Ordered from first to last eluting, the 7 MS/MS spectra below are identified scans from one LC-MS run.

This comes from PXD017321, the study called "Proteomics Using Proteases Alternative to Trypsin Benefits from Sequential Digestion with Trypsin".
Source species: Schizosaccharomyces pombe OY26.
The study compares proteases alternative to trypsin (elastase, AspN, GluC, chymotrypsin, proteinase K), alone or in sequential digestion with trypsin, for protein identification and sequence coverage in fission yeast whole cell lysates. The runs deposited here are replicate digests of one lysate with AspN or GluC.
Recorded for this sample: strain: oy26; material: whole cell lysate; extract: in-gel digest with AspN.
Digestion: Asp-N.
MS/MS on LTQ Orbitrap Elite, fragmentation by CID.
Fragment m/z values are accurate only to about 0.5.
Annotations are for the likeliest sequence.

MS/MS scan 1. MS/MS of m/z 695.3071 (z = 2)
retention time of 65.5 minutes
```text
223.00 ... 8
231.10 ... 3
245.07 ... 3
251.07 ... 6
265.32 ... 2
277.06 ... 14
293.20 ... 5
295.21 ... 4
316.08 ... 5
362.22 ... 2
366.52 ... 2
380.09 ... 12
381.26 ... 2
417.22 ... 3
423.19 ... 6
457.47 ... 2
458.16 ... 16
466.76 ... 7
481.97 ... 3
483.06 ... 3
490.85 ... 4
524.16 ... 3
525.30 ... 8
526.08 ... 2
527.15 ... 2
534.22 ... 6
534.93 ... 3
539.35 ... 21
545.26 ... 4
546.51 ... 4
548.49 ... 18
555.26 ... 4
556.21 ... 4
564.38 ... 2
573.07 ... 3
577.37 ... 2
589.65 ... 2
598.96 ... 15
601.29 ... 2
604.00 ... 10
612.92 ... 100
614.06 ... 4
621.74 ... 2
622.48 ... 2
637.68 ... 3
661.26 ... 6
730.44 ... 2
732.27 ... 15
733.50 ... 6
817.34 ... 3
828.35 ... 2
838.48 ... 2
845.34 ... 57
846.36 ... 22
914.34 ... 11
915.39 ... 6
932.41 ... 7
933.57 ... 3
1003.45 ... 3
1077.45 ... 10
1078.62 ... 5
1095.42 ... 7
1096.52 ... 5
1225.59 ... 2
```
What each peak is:
295.21 → y2 +EF
458.16 → y3 +Y
545.26 → y4 +S
1003.45 → y8
245.07 → b2 +DE
316.08 → b3 +A
524.16 → b5 +AH
661.26 → b6 +H
732.27 → b7 +A
845.34 → b8 +I
932.41 → b9 +S
1095.42 → b10 +Y
548.49 → b10++
612.92 → b11++ +E
277.06 → y2-H2O
527.15 → y4-H2O
914.34 → b9-H2O
1077.45 → b10-H2O
539.35 → b10-H2O++
817.34 → a8
846.36 → b8 M+1
915.39 → b9-H2O M+1
933.57 → b9 M+1
1078.62 → b10-H2O M+1
1096.52 → b10 M+1
ID: DEAAHHAISYEF, probability 99%
Elemental formula: C62H84N16O21
Bonds covered: 10 of 11
From protein: Calnexin homolog (cal1, P36581)

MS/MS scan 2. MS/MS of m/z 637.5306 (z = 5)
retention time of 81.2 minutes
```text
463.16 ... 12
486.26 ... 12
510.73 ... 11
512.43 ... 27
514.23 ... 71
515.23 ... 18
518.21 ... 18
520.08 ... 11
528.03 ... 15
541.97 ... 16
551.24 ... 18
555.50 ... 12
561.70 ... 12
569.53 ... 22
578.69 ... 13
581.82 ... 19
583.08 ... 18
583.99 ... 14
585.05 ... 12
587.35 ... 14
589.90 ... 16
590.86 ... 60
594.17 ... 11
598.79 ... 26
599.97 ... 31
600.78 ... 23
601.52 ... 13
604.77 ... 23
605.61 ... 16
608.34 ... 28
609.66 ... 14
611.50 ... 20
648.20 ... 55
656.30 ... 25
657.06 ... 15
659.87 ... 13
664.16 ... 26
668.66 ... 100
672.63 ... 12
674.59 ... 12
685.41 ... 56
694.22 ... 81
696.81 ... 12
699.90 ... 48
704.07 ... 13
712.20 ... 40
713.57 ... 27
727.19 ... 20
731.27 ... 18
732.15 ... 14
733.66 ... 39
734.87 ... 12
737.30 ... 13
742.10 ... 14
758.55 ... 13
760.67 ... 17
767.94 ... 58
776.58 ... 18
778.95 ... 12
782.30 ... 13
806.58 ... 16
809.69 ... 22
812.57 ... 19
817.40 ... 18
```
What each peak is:
514.23 → b4
712.20 → b12++
776.58 → b13++ +E
699.90 → b18+++
515.23 → b4 M+1
ID: DRIEPRPTSIEKEVFPAMVNDKQLHSF, probability 90%
Elemental formula: C141H223N39O43S
Bonds covered: 4 of 26
From protein: Mannose-1-phosphate guanyltransferase (mpg1, O74484)

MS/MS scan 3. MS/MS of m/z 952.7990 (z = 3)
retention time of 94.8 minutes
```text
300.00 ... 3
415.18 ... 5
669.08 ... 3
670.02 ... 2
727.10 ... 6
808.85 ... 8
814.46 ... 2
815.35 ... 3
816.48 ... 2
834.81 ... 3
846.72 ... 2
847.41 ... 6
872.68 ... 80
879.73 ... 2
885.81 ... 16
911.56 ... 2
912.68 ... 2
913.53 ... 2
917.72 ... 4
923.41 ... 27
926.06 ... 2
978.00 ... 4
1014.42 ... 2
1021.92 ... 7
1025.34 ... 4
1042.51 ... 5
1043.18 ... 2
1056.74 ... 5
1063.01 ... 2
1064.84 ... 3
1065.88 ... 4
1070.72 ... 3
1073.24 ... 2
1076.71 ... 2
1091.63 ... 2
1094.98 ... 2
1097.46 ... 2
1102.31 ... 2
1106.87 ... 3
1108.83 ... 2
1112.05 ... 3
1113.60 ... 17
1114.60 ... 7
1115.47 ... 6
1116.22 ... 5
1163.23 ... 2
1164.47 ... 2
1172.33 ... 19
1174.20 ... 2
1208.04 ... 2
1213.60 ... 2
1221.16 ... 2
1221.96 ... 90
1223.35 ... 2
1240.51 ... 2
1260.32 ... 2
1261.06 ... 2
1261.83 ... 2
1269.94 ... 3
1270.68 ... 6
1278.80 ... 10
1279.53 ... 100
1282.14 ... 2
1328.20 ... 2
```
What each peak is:
300.00 → y3 +PLA
415.18 → y4 +D
815.35 → y8
1113.60 → y12
1025.34 → b8
872.68 → b14++
978.00 → b17++ +PGG
1064.84 → b19++ +SS
1172.33 → b21++ +TL
1221.96 → b22++ +V
1279.53 → b23++ +D
885.81 → b24+++ +P
923.41 → b25+++ +L
1112.05 → y21-H2O++
816.48 → y8 M+1
1114.60 → y12 M+1
ID: DTNERFYVRGVDYQPGGSSTLVDPLA, probability 99%
Elemental formula: C125H190N34O43
Bonds covered: 10 of 25
From protein: 1,3-beta-glucanosyltransferase gas5 (gas5, O13692)

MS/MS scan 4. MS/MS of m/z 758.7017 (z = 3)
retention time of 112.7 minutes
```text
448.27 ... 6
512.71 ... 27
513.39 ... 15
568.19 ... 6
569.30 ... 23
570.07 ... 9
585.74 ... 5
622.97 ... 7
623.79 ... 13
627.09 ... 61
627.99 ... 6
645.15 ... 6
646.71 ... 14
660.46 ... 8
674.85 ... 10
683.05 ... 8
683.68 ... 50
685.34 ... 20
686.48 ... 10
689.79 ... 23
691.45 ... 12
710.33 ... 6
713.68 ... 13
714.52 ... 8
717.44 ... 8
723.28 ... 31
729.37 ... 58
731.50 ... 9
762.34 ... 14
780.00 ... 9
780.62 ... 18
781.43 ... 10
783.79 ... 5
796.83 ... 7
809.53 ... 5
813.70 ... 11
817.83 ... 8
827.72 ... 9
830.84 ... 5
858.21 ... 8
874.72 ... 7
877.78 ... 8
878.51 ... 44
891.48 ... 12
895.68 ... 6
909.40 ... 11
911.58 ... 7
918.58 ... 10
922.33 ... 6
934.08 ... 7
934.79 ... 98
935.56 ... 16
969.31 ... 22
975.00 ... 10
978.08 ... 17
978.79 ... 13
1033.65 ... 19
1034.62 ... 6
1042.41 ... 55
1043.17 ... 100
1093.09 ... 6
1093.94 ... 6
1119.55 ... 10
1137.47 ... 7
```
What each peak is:
780.62 → y7
909.40 → y8 +E
685.34 → b5
895.68 → b7 +PL
627.09 → b10++ +EID
796.83 → b13++ +LEP
934.79 → b15++ +YL
623.79 → b15+++
978.08 → b16++ +S
1042.41 → b17++ +E
729.37 → b18+++ +T
969.31 → b16-H2O++
1033.65 → b17-H2O++
683.68 → b11++ or y6
686.48 → b5 M+1
781.43 → y7 M+1
ID: DRHEFPLEIDLEPYLSETA, probability 99%
Elemental formula: C102H152N24O35
Bonds covered: 10 of 18
From protein: Ubiquitin carboxyl-terminal hydrolase 15 (ubp15, Q9UTT1)

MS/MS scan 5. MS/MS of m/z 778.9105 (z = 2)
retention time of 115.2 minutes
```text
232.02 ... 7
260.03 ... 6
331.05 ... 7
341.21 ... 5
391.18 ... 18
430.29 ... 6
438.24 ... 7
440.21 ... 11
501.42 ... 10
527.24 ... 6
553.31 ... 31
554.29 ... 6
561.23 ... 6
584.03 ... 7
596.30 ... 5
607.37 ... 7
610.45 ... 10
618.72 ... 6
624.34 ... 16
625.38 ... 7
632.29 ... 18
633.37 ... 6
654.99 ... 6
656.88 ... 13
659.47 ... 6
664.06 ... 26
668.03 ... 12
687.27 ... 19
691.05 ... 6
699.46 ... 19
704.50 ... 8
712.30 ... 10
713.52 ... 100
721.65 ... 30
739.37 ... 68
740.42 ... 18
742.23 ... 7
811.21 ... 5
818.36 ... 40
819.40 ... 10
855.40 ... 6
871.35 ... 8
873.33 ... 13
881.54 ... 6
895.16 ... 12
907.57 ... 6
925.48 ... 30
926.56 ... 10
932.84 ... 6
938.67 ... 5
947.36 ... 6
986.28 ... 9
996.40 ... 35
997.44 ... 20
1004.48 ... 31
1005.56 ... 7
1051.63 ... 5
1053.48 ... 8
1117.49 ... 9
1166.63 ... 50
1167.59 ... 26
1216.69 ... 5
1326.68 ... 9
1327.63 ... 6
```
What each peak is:
391.18 → y3 +C(cam)VL
561.23 → y5 +GL
632.29 → y6 +A
818.36 → y7 +W
947.36 → y8 +E
1004.48 → y9 +G
1117.49 → y10 +L
1216.69 → y11 +V
721.65 → y13++ +PK
341.21 → b3 +DPK
440.21 → b4 +V
553.31 → b5 +L
610.45 → b6 +G
739.37 → b7 +E
925.48 → b8 +W
996.40 → b9 +A
1053.48 → b10 +G
527.24 → b10++
1166.63 → b11 +L
713.52 → b13++ +C(cam)V
907.57 → b8-H2O
664.06 → b12++ or y12-H2O++
1326.68 → b12 or y12-H2O
554.29 → b5 M+1
633.37 → y6 M+1
740.42 → b7 M+1
819.40 → y7 M+1
926.56 → b8 M+1
997.44 → b9 M+1
1005.56 → y9 M+1
1167.59 → b11 M+1
ID: DPKVLGEWAGLC(cam)VL, probability 99%
Elemental formula: C71H113N17O20S
Bonds covered: 11 of 13
From protein: Small ribosomal subunit protein eS12A (rps1201, O14062)

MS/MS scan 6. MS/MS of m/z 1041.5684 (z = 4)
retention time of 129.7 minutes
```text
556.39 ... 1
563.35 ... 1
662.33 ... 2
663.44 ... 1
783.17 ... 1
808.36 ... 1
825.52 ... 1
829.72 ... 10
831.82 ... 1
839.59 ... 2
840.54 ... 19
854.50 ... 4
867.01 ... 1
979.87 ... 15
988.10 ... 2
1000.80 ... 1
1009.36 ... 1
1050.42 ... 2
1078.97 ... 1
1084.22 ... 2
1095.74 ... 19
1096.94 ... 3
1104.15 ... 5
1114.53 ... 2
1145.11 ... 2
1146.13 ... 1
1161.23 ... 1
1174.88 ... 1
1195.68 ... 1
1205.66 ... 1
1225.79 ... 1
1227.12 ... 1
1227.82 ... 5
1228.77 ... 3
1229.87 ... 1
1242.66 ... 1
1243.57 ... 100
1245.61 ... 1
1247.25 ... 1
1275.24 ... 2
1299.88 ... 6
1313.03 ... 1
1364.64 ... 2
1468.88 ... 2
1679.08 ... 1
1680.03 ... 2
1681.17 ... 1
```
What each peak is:
1095.74 → y22++
1145.11 → y23++ +V
1243.57 → y25++ +PV
1299.88 → y26++ +L
979.87 → y29+++ +PLQ
1104.15 → y32+++ +YPL
854.50 → b8
1227.82 → b11 +YPL
1228.77 → b11 M+1
ID: DLIITKGLYPLPLQLPVVPGSDGAGIIEKVGEDVEGFEKG, probability 90%
Elemental formula: C191H308N44O59
Bonds covered: 6 of 39
From protein: Zinc-type alcohol dehydrogenase-like protein C1773.06c (SPBC1773.06c, O94564)

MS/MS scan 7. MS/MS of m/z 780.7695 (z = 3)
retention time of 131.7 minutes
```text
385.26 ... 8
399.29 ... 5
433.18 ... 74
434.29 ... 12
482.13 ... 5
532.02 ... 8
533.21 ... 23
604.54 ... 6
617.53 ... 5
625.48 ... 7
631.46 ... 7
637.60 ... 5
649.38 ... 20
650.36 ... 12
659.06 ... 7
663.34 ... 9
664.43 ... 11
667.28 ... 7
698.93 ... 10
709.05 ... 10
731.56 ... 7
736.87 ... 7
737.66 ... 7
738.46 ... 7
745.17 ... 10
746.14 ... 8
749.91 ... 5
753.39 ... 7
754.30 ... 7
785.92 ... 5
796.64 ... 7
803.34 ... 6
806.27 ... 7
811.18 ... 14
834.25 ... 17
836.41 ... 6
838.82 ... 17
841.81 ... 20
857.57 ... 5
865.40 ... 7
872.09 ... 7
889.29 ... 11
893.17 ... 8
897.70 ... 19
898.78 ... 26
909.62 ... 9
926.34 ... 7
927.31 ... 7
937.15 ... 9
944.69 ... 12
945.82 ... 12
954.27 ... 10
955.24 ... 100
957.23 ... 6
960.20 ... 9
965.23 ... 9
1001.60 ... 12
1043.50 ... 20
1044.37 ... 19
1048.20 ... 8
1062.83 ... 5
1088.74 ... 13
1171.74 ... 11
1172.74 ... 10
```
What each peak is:
433.18 → y4
649.38 → y12++
698.93 → y13++ +V
806.27 → y15++ +TL
399.29 → b4
944.69 → b9
1043.50 → b10 +V
1171.74 → b11 +K
841.81 → b16++
434.29 → y4 M+1
1172.74 → b11 M+1
ID: DLVAIMSTLVKPNGEILIPGIM(ox), probability 90%
Elemental formula: C105H182N24O31S2
Bonds covered: 7 of 21
From protein: Cys-Gly metallodipeptidase dug1 (dug1, Q9P6I2)